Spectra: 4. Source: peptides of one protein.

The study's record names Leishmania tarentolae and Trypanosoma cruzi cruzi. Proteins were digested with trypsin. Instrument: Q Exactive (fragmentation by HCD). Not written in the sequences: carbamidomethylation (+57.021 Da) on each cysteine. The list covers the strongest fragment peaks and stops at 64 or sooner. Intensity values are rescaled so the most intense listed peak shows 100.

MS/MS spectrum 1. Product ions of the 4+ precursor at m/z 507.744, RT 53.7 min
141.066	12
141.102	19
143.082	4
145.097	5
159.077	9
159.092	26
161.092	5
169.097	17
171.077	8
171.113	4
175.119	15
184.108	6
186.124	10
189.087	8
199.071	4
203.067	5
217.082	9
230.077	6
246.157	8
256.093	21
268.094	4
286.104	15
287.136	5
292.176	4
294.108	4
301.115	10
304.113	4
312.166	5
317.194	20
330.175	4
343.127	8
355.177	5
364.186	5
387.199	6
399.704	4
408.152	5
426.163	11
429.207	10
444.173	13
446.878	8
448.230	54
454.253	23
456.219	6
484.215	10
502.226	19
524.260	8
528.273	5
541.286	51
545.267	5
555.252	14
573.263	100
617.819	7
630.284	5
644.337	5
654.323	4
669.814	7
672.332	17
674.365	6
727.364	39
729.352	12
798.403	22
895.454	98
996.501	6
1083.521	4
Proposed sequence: SGKGGDAVGTDSTPAWSHAAR
Probability: 99%
Lower-ranked matches: none
Matched peaks:
internal-GT-H2O 141.066
internal-PA-CO 141.102
internal-AA 143.082
internal-GT 159.077
immonium W 159.092
internal-ST-CO 161.092
internal-PA 169.097
internal-ST-H2O 171.077
internal-AV 171.113
y1 175.119
internal-GK 186.124
internal-ST 189.087
internal-TD-H2O 199.071
internal-DS 203.067
internal-TD 217.082
internal-GGD 230.077
y2 246.157
internal-TDS-H2O 286.104
b7^2+ 287.136
internal-GGDA 301.115
internal-TDS 304.113
b4-H2O 312.166
y3 317.194
b4 330.175
y6-H2O^2+ 355.177
y6^2+ 364.186
b5 387.199
y7^2+ 399.704
y8^2+ 448.230
y4 454.253
b6-H2O 484.215
b6 502.226
y5-NH3 524.260
y5 541.286
a7 545.267
b7-H2O 555.252
b7 573.263
a8 644.337
b8-H2O 654.323
y13-H2O^2+ 669.814
b8 672.332
y6 727.364
b9 729.352
y7 798.403
y8 895.454
y9 996.501

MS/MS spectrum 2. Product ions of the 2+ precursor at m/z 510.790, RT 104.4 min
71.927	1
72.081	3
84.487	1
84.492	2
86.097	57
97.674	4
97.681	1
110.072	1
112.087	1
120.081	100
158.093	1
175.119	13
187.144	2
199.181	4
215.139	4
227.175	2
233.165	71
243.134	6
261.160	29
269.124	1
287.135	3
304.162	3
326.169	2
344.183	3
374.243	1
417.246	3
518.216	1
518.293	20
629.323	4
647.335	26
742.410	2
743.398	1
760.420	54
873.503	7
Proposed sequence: FLLETIER
Probability: 99%
Lower-ranked matches: none
Matched peaks:
immonium L/I 86.097
immonium R-NH3 112.087
immonium F 120.081
y1-NH3 158.093
y1 175.119
internal-TI-CO 187.144
internal-LL-CO 199.181
internal-TI 215.139
internal-LL 227.175
a2 233.165
internal-LE 243.134
b2 261.160
y2-NH3 287.135
y2 304.162
internal-LET-H2O 326.169
internal-LET 344.183
b3 374.243
y3 417.246
y4 518.293
y5-H2O 629.323
y5 647.335
y6-H2O 742.410
y6-NH3 743.398
y6 760.420
y7 873.503

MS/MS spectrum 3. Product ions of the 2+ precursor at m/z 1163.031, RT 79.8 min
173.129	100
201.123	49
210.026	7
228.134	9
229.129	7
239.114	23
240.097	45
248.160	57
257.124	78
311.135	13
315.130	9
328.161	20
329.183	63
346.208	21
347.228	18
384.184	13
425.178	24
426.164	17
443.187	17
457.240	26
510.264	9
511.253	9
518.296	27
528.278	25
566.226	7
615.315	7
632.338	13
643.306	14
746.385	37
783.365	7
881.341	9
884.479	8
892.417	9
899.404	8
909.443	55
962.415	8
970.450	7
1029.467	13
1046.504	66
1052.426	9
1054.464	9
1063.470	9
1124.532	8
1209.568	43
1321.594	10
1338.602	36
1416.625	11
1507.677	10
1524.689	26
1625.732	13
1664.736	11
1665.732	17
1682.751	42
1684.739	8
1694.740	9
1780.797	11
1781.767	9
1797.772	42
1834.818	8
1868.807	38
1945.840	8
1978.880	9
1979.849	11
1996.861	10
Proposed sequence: TVQQADGTWEYHYNNGNVTK
Probability: 99%
Lower-ranked matches: none
Matched peaks:
a2 173.129
b2 201.123
internal-VQ 228.134
internal-QQ-CO 229.129
y2 248.160
internal-QQ 257.124
internal-QAD 315.130
internal-QQA 328.161
b3 329.183
y3 347.228
internal-QQAD 443.187
b4 457.240
b5-H2O 510.264
b5-NH3 511.253
y5 518.296
b5 528.278
y6-NH3 615.315
y6 632.338
b6 643.306
y7 746.385
b8-H2O 783.365
y8-NH3 892.417
y15^2+ 899.404
y8 909.443
y9-NH3 1029.467
y9 1046.504
y18-NH3^2+ 1054.464
y10 1209.568
y11-NH3 1321.594
y11 1338.602
b12 1416.625
y12-NH3 1507.677
y12 1524.689
y13 1625.732
y14-H2O 1664.736
y14-NH3 1665.732
y14 1682.751
y15 1797.772
y16 1868.807
y17-H2O 1978.880
y17-NH3 1979.849
y17 1996.861

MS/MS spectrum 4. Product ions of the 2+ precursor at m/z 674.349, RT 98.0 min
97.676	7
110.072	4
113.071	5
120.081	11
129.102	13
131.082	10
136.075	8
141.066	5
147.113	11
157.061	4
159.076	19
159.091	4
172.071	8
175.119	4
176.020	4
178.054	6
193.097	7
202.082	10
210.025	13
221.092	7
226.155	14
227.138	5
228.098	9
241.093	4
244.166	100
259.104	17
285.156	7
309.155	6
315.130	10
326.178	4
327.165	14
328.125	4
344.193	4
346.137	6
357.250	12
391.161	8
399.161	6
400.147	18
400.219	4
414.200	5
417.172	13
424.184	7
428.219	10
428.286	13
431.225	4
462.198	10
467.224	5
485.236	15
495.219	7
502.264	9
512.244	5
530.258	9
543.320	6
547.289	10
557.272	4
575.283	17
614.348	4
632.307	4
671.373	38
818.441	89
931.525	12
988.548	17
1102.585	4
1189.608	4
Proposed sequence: ASSNGIFGADALPK
Probability: 99%
Lower-ranked matches: none
Matched peaks:
immonium F 120.081
y1-H2O 129.102
a2 131.082
b2-H2O 141.066
y1 147.113
b2 159.076
internal-NG 172.071
internal-SN 202.082
y2-H2O 226.155
y2-NH3 227.138
b3-H2O 228.098
internal-SNG-H2O 241.093
y2 244.166
internal-SNG 259.104
internal-NGI 285.156
internal-GADA 315.130
internal-SSNG 346.137
y3 357.250
internal-FGAD 391.161
b5-H2O 399.161
b5-NH3 400.147
b5 417.172
y4 428.286
a6 502.264
b6-H2O 512.244
b6 530.258
y6 614.348
y7 671.373
y8 818.441
y9 931.525
y10 988.548
y11 1102.585

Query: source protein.
Uncharacterized protein (LtaPh_3408100, A0A640KRK2, Leishmania tarentolae).

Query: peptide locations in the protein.
ASSNGIFGADALPK (122-135), FLLETIER (136-143), SGKGGDAVGTDSTPAWSHAAR (221-241), TVQQADGTWEYHYNNGNVTK (419-438).

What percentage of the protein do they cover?
63 of 495 residues; coverage 13%.